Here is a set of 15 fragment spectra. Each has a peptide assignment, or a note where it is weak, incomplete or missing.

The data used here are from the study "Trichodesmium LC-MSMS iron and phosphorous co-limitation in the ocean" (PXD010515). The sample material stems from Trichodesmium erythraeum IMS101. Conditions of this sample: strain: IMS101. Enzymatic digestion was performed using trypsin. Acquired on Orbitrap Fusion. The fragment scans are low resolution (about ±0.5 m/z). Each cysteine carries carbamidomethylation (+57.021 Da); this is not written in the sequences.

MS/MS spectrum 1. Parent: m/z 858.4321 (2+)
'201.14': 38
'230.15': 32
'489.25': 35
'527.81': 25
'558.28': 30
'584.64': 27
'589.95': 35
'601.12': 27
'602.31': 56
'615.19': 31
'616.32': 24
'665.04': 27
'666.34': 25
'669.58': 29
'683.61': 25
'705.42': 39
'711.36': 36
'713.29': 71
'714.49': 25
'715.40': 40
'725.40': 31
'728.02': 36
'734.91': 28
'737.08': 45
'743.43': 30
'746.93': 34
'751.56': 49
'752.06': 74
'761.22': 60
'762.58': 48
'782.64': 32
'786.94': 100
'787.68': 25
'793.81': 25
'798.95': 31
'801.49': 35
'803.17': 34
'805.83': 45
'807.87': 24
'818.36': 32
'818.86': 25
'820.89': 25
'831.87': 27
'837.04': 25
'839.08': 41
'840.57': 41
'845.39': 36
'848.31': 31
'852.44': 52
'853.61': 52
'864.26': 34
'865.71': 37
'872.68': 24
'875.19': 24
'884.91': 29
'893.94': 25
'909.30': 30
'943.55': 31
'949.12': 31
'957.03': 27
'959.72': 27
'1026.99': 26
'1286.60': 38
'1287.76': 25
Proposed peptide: AETQAGGEGSIIINNNK
Match probability: 0.90
Taxon: Trichodesmium erythraeum | Neutral mass: 1714.850 Da
Fragment annotation:
201.14 → b2
489.25 → y4
558.28 → b6
602.31 → y5
615.19 → b7
715.40 → y6
1286.60 → y13
1287.76 → y13 M+1

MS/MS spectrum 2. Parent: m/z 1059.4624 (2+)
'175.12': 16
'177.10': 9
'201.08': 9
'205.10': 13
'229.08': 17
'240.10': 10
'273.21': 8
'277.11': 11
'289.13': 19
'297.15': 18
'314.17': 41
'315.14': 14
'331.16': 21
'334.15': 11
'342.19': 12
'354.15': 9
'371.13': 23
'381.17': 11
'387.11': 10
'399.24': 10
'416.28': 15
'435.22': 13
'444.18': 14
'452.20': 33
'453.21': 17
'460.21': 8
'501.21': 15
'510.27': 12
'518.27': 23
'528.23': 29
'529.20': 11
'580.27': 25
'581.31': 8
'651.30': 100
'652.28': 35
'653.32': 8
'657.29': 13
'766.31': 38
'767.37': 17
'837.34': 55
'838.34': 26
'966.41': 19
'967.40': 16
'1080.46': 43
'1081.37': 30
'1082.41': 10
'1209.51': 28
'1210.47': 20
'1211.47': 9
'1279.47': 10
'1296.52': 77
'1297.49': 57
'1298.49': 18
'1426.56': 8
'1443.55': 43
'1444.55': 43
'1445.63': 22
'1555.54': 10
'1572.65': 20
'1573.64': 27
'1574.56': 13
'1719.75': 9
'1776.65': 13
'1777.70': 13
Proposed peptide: GGGGLGFEFSENEADAQYNR
Match probability: 0.99
Taxon: Trichodesmium erythraeum | Neutral mass: 2116.910 Da
Fragment annotation:
175.12 → y1
201.08 → a4
229.08 → b4
289.13 → y2
314.17 → a5
342.19 → b5
371.13 → a6
381.17 → b6-H2O
399.24 → b6
435.22 → y3-NH3
452.20 → y3
518.27 → a7
528.23 → b7-H2O
529.20 → b7-H2O M+1
580.27 → y4
581.31 → y4 M+1
651.30 → y5
652.28 → y5 M+1
657.29 → b8-H2O
766.31 → y6
767.37 → y6 M+1
837.34 → y7
838.34 → y7 M+1
966.41 → y8
1080.46 → y9
1081.37 → y9 M+1
1209.51 → y10
1210.47 → y10 M+1
1279.47 → y11-NH3
1296.52 → y11
1297.49 → y11 M+1
1426.56 → y12-NH3
1443.55 → y12
1444.55 → y12 M+1
1555.54 → y13-NH3
1572.65 → y13
1719.75 → y14
1776.65 → y15
1777.70 → y15 M+1

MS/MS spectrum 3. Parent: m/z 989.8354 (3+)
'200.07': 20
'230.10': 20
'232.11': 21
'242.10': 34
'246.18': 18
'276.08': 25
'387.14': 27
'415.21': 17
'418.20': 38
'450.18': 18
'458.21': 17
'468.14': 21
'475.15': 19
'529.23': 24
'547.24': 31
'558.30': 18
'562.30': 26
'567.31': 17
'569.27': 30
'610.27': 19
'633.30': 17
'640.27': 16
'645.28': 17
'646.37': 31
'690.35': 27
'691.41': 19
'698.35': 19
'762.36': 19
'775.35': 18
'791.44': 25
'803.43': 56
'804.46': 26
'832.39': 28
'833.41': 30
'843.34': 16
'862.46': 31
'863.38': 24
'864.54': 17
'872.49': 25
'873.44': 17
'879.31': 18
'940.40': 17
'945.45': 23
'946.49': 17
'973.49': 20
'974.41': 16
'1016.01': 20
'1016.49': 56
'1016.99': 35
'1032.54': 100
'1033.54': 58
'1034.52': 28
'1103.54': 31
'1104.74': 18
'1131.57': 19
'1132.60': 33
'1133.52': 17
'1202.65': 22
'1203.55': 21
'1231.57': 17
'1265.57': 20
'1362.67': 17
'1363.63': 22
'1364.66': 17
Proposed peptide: LQPTHIITQAQCDVCAVSLADVETAVK
Match probability: 0.99
Taxon: Trichodesmium erythraeum | Neutral mass: 2966.484 Da
Fragment annotation:
242.10 → b2
246.18 → y2
418.20 → y4
529.23 → y5-H2O
547.24 → y5
646.37 → y6
690.35 → b6
803.43 → b7 or b14(2+)
832.39 → y8
945.45 → y9
946.49 → y9 M+1
1032.54 → y10 or b9
1103.54 → b10
1104.74 → b10 M+1
1131.57 → y11
1202.65 → y12
1203.55 → y12 M+1
1231.57 → b11
1362.67 → y13
1363.63 → y25(2+) or a12

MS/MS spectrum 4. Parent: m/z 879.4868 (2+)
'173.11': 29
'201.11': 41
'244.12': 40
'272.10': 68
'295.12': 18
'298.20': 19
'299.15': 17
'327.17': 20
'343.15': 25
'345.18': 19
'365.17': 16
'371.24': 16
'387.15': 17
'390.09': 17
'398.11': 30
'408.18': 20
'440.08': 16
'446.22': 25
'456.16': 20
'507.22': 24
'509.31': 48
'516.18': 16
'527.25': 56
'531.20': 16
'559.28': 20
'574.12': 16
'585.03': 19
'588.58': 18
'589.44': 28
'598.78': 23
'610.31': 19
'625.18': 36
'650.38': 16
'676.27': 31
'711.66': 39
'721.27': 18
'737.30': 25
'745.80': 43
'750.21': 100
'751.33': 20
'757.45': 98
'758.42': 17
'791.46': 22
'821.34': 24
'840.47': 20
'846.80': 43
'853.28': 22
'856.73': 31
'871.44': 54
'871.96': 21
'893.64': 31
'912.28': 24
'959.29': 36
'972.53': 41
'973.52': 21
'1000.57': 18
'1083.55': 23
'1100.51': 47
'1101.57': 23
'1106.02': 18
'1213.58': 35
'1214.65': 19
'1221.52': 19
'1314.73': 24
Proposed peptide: SIAATTIQTNPTITTPK
Match probability: 0.99
Taxon: Trichodesmium erythraeum | Neutral mass: 1756.959 Da
Fragment annotation:
173.11 → a2
201.11 → b2
244.12 → y2 or a3
272.10 → b3
327.17 → y3-H2O
343.15 → b4
345.18 → y3
446.22 → y4
527.25 → b6-H2O
559.28 → y5
757.45 → y7
758.42 → y7 M+1
871.44 → y8
972.53 → y9
973.52 → y9 M+1
1083.55 → y10-NH3
1100.51 → y10
1101.57 → y10 M+1
1213.58 → y11
1214.65 → y11 M+1
1314.73 → y12

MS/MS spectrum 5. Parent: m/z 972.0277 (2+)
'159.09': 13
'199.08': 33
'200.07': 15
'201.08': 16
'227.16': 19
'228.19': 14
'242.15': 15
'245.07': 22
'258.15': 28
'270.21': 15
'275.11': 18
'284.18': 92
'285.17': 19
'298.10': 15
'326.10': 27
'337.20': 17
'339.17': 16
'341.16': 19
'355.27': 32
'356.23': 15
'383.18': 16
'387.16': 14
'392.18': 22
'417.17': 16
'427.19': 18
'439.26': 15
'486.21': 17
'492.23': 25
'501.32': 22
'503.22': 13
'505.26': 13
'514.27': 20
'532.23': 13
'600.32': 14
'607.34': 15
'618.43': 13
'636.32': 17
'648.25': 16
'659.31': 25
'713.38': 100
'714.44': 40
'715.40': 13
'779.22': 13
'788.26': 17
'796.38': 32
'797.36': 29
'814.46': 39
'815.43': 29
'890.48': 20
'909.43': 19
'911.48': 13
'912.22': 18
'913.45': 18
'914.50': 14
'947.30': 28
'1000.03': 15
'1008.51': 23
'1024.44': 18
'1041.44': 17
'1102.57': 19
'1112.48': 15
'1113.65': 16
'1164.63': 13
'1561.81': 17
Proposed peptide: ILGVFDADAQVTPDLLQK
Match probability: 0.99
Taxon: Trichodesmium erythraeum | Neutral mass: 1942.041 Da
Fragment annotation:
199.08 → a2
227.16 → b2
258.15 → y2-NH3
275.11 → y2
284.18 → b3
355.27 → a4
383.18 → b4
501.32 → y4
713.38 → y6
714.44 → y6 M+1
796.38 → y7-H2O
814.46 → y7
1041.44 → y9
1112.48 → y10 or b11-NH3

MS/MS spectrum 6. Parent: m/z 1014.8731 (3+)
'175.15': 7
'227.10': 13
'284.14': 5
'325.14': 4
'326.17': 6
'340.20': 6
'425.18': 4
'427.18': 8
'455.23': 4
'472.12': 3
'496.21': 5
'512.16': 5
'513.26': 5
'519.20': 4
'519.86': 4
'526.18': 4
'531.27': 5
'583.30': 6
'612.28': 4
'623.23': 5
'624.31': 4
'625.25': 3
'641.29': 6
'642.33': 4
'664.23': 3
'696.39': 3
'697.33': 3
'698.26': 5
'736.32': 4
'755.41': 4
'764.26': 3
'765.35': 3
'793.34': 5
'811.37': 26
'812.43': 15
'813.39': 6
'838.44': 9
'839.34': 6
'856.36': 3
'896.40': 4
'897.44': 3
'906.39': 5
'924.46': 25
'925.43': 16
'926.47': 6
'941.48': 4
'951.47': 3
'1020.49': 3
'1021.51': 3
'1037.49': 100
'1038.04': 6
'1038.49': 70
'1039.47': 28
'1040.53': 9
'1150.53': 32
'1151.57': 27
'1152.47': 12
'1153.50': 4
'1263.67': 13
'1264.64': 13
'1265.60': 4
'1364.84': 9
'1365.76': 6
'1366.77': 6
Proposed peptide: IGPEVEADIPEISSQLTLLPEFNYLVR
Match probability: 0.90
Taxon: Trichodesmium erythraeum | Neutral mass: 3041.597 Da
Fragment annotation:
175.15 → y1
496.21 → b5
696.39 → b7
811.37 → b8 or y6
838.44 → y14-NH3(2+) or y14-H2O(2+)
906.39 → b9-H2O
924.46 → b9
925.43 → b9 M+1
1020.49 → y8-NH3
1021.51 → b10
1037.49 → y8
1150.53 → b11 or y9
1263.67 → y10 or b12
1364.84 → y11
1365.76 → y11 M+1

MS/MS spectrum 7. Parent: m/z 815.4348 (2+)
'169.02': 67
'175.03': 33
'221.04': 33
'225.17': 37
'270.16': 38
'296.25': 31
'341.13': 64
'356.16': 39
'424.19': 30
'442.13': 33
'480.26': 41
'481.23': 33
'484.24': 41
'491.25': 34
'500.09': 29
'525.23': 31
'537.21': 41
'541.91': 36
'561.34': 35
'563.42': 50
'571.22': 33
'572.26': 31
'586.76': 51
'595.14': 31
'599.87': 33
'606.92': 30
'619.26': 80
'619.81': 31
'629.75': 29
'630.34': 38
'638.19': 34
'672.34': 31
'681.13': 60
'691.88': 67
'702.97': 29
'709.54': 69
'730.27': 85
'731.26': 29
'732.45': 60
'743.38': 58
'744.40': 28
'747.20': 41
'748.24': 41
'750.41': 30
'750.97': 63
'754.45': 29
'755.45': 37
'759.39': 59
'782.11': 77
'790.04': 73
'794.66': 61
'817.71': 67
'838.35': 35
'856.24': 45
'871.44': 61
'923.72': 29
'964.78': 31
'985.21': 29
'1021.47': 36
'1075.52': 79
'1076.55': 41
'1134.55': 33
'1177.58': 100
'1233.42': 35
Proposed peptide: IPATATGFQATSHLSK
Match probability: 0.90
Taxon: Trichodesmium erythraeum | Neutral mass: 1628.855 Da
Fragment annotation:
484.24 → y4
571.22 → y5
672.34 → y6
743.38 → y7
744.40 → y7 M+1
759.39 → b8
871.44 → y8
1075.52 → y10
1076.55 → y10 M+1

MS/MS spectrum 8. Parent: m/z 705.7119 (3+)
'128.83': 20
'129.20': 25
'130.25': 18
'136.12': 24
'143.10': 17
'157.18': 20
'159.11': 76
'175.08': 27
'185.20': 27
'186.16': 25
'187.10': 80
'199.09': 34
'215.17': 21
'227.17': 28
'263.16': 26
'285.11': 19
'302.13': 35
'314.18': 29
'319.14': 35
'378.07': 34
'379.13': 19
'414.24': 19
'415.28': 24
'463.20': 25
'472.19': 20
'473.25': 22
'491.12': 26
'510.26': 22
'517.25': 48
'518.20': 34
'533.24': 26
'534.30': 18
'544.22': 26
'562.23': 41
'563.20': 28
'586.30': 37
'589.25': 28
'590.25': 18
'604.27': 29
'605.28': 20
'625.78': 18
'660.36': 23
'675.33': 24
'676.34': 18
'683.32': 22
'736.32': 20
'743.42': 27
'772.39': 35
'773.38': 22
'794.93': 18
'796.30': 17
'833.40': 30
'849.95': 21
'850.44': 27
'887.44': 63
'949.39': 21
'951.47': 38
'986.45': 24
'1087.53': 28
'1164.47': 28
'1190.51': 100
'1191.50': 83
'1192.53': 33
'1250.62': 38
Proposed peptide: TIGQQLGVKPFLGNEATADR
Match probability: 0.90
Taxon: Trichodesmium erythraeum | Neutral mass: 2114.114 Da
Fragment annotation:
157.18 → y1-H2O
175.08 → y1
187.10 → a2
215.17 → b2
463.20 → b9(2+)
510.26 → b5-H2O
533.24 → y5
794.93 → y15(2+)
833.40 → y8
951.47 → y18(2+)
1190.51 → y11
1191.50 → y11 M+1

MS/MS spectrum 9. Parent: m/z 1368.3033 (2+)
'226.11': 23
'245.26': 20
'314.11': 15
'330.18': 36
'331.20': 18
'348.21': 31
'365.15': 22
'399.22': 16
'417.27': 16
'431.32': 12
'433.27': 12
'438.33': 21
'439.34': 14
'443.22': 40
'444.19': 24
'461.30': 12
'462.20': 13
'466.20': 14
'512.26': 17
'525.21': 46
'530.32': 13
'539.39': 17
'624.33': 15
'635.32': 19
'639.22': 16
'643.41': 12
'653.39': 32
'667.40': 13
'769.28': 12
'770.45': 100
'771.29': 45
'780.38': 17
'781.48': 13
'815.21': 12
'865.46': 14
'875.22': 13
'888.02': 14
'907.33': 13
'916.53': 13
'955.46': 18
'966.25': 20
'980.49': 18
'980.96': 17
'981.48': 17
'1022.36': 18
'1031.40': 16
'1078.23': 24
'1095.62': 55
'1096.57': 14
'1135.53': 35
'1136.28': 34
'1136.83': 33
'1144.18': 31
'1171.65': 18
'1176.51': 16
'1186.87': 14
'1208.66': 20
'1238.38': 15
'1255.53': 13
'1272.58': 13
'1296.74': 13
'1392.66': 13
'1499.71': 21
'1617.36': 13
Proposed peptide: FISLISSKPVIQTLLPLDPQGLEVK
Match probability: 0.90
Taxon: Trichodesmium erythraeum | Neutral mass: 2734.592 Da
Fragment annotation:
330.18 → b3-H2O
348.21 → b3
433.27 → a4
443.22 → b4-H2O
461.30 → b4
643.41 → b6-H2O
770.45 → y7
771.29 → y7 M+1
955.46 → b9-H2O
980.49 → y9-H2O
1095.62 → y10
1096.57 → y10 M+1
1208.66 → y11
1238.38 → y23(2+)
1296.74 → b12-NH3

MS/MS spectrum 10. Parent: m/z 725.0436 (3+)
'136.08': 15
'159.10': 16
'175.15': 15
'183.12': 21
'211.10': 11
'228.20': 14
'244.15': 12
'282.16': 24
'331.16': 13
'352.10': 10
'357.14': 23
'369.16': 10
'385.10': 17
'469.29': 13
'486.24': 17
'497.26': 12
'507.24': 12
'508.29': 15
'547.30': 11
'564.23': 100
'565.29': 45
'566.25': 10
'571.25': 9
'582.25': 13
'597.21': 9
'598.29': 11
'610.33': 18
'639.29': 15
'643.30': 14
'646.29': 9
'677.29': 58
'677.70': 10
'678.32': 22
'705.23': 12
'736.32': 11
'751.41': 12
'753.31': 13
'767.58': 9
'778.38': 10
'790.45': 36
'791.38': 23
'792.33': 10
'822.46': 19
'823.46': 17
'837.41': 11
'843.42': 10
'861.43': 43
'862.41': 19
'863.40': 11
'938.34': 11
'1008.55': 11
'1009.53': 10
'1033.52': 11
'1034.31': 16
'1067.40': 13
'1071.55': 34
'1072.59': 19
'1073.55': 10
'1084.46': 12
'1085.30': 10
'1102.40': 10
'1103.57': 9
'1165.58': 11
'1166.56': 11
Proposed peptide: LNEIETATTEPIAIIGTACR
Match probability: 0.90
Taxon: Trichodesmium erythraeum | Neutral mass: 2172.109 Da
Fragment annotation:
175.15 → y1
211.10 → b2-NH3
228.20 → b2
357.14 → b3
507.24 → y4
564.23 → y5
565.29 → y5 M+1
571.25 → a5
582.25 → b5-NH3
677.29 → y6
753.31 → b7-H2O
790.45 → y7
791.38 → y7 M+1
843.42 → y8-H2O or y16-H2O(2+)
861.43 → y8
862.41 → y8 M+1
1071.55 → y10
1072.59 → y10 M+1
1084.46 → b10-H2O
1085.30 → b10-H2O M+1

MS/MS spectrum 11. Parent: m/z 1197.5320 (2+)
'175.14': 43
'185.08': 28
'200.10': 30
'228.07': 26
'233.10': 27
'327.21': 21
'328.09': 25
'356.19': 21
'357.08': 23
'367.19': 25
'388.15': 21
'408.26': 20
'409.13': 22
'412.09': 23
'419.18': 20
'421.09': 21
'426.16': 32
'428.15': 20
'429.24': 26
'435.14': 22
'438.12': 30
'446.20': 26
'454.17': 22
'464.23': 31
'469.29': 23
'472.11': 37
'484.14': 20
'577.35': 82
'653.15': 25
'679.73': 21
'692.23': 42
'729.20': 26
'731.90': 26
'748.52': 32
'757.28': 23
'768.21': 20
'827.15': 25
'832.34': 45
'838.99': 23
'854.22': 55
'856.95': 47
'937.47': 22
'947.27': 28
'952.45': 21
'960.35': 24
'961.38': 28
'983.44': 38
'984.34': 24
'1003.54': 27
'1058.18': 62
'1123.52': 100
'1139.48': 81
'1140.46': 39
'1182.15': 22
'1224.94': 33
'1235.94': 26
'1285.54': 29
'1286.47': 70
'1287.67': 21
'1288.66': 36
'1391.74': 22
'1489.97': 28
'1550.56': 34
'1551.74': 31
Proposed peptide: NLEDENETYFGVYQDMIASR
Match probability: 0.99
Taxon: Trichodesmium erythraeum | Neutral mass: 2393.049 Da
Fragment annotation:
175.14 → y1
200.10 → a2
228.07 → b2
357.08 → b3
428.15 → y4-H2O
429.24 → y4-NH3
446.20 → y4
454.17 → b4-H2O
472.11 → b4
577.35 → y5
692.23 → y6
827.15 → b7-NH3
983.44 → y8
984.34 → y8 M+1
1139.48 → y10
1140.46 → y10 M+1
1286.47 → y11
1287.67 → y11 M+1
1550.56 → y13
1551.74 → y13 M+1

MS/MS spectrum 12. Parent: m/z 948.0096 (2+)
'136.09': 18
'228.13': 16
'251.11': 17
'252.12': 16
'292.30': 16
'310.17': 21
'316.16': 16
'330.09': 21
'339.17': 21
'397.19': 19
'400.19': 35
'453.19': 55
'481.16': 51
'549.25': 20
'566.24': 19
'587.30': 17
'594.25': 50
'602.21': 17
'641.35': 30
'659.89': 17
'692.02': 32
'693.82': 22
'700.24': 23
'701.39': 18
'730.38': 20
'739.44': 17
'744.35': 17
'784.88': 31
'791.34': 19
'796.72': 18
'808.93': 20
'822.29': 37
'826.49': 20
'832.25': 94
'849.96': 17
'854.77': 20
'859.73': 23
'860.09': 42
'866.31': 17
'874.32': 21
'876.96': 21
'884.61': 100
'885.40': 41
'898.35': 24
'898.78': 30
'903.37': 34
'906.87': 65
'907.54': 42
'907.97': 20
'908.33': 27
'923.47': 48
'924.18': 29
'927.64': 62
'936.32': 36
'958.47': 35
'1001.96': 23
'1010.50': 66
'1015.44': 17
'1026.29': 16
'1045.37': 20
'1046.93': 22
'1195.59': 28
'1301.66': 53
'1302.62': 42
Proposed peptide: AANSHLPGHPELGLTPGVK
Match probability: 0.90
Taxon: Trichodesmium erythraeum | Neutral mass: 1894.005 Da
Fragment annotation:
228.13 → y2-H2O
316.16 → a4
400.19 → y4
453.19 → a5
481.16 → b5
566.24 → a6
594.25 → b6
641.35 → b13(2+)
730.38 → b8-H2O
876.96 → y17(2+)
1010.50 → y10
1301.66 → y13
1302.62 → y13 M+1

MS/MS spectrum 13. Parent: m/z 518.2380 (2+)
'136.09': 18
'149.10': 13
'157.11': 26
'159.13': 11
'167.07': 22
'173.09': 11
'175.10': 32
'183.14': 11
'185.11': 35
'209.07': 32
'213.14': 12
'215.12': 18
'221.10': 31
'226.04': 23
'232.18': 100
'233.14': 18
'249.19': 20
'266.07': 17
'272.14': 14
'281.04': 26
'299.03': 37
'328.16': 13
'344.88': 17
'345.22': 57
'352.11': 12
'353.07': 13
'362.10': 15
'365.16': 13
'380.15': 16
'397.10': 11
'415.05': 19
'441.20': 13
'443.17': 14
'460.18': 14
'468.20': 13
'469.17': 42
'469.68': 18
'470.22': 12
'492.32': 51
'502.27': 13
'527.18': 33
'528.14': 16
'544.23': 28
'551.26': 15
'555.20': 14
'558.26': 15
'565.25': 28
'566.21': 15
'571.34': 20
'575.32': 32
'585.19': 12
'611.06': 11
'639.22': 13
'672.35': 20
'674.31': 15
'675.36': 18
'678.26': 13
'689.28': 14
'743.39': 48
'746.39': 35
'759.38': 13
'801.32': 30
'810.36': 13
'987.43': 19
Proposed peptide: [-17.0265]-QNGNM[+15.9949]FLGR
Match probability: 0.99
Taxon: Trichodesmium erythraeum | Neutral mass: 1034.461 Da
Fragment annotation:
157.11 → y1-H2O
175.10 → y1
209.07 → b2-NH3
215.12 → y2-NH3
226.04 → b2
232.18 → y2
266.07 → b3-NH3
328.16 → y3-NH3
345.22 → y3
380.15 → b4-NH3
397.10 → b4
492.32 → y4
527.18 → b5-NH3
528.14 → b5-NH3 M+1
544.23 → b5
639.22 → y5
674.31 → b6-NH3
810.36 → y7

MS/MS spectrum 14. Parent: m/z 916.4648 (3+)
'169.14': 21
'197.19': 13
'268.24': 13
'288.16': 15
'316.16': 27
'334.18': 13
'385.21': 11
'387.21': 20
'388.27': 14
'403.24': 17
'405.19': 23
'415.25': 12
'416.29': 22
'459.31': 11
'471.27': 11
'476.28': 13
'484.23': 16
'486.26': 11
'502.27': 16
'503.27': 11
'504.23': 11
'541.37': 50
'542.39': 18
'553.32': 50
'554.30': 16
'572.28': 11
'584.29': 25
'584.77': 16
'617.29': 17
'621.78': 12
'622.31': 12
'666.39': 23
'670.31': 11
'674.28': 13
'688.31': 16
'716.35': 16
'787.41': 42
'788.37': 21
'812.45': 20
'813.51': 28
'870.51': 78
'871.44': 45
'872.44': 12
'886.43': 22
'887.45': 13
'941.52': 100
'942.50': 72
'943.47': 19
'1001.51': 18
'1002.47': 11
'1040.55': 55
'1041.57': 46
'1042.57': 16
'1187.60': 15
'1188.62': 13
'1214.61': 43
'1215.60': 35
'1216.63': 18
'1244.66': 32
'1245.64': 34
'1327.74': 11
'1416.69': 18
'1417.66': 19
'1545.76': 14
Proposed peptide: VPAFSVDAVDTTGAGDGFVAGFIHQLR
Match probability: 0.99
Taxon: Trichodesmium erythraeum | Neutral mass: 2746.373 Da
Fragment annotation:
169.14 → a2
197.19 → b2
268.24 → b3
288.16 → y2
387.21 → a4
415.25 → b4
416.29 → y3
471.27 → y8(2+)
484.23 → b5-H2O
502.27 → b5
553.32 → y4
554.30 → y4 M+1
666.39 → y5
688.31 → a7
716.35 → b7
787.41 → b8
788.37 → b8 M+1
813.51 → y6
870.51 → y7
871.44 → y7 M+1
886.43 → b9
887.45 → b9 M+1
941.52 → y8
942.50 → y8 M+1
1001.51 → b10
1002.47 → b10 M+1
1040.55 → y9
1187.60 → y10
1188.62 → y10 M+1
1244.66 → y11
1416.69 → y13
1417.66 → y13 M+1

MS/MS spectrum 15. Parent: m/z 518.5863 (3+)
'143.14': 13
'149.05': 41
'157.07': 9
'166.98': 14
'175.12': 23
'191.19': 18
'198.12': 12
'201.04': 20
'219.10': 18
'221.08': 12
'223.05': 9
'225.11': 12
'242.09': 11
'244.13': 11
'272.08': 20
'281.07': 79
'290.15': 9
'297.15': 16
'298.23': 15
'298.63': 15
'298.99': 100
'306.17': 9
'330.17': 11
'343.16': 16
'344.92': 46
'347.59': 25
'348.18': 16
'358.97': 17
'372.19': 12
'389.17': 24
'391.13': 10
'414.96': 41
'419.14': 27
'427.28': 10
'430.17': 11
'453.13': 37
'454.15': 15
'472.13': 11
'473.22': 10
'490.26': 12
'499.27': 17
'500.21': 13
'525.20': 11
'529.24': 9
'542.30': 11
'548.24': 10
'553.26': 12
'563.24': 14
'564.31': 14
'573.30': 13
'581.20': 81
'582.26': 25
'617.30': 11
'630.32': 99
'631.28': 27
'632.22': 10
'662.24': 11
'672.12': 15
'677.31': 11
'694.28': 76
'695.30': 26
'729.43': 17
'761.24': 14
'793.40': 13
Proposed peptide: FAEAVGDAVLQM[+15.9949]MR
Match probability: 0.75
Alternative assignments: FAEAVGDAVLQMM[+15.9949]R (confidence 0.20)
Taxon: Trichodesmium erythraeum | Neutral mass: 1552.737 Da
Fragment annotation (best match):
157.07 → y1-H2O
175.12 → y1
201.04 → b2-H2O
219.10 → b2
306.17 → y2
348.18 → b3
419.14 → b4
453.13 → y3
454.15 → y3 M+1
490.26 → y8(2+) or a5
563.24 → y4-H2O
581.20 → y4
582.26 → y4 M+1
694.28 → y5
695.30 → y5 M+1
761.24 → b8
793.40 → y6